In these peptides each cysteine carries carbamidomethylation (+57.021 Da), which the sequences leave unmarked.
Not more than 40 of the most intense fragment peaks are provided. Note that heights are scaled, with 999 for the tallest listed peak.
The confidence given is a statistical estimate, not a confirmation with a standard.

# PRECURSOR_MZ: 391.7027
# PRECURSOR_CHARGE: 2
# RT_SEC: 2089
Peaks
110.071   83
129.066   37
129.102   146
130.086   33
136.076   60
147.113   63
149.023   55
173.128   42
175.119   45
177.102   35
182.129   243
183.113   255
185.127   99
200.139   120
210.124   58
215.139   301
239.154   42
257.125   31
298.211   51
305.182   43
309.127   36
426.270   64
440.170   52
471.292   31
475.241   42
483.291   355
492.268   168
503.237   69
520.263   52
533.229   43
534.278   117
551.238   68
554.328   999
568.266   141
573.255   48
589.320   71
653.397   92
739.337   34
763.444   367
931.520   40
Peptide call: KHGNMPV
How sure: 0.60
Other possibilities: none in contention
Measured neutral mass: 781.391 Da
Peaks accounted for:
m/z 215.139: y2
m/z 568.266: b5
m/z 110.071: imm(H)
m/z 551.238: b5-NH3

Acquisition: The sample was digested using trypsin. MS instrument: Orbitrap Exploris 480.